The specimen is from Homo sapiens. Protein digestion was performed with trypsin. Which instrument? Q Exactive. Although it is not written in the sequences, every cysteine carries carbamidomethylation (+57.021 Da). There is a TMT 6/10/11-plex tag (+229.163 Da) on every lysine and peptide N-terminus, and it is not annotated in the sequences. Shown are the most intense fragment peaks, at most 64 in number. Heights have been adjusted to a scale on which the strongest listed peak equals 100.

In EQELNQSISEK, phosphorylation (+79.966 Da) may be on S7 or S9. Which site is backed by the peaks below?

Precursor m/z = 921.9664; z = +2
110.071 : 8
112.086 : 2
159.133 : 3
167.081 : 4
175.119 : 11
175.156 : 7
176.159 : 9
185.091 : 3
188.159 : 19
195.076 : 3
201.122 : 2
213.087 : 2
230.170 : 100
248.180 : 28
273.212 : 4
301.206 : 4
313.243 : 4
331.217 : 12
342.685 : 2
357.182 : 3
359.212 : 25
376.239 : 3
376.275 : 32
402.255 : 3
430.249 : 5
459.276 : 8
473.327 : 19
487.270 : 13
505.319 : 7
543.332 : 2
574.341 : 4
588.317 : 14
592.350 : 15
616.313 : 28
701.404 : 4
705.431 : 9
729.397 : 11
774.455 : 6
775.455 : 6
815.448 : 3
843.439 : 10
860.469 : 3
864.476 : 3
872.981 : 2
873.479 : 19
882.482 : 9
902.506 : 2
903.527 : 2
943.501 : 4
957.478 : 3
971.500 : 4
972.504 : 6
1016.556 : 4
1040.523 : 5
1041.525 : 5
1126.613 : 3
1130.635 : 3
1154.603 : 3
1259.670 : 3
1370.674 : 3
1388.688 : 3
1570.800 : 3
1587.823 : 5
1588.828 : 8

The site turns out to be S7: EQELNQS(ph)ISEK. S7 fits y3+ at 592.350 and y4+ at 705.431; the alternative, S9, fails to.

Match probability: 99%
Fragment assignments: 230.170 [whole tag], 331.217 [a1+], 359.212 [b1+], 376.275 [y1+], 459.276 [a2+], 487.270 [b2+], 505.319 [y2+], 574.341 [y3-H2O+], 588.317 [a3+], 592.350 [y3+], 616.313 [b3+], 701.404 [a4+], 705.431 [y4+], 729.397 [b4+], 774.455 [y5-H3PO4+], 775.455 [y5-H3PO4+ isotope], 815.448 [a5+], 843.439 [b5+], 872.981 [precursor-H3PO4++], 902.506 [y6-H3PO4+], 943.501 [a6+], 971.500 [b6+], 1016.556 [y7-H3PO4+], 1040.523 [b7-H3PO4+], 1041.525 [b7-H3PO4+ isotope]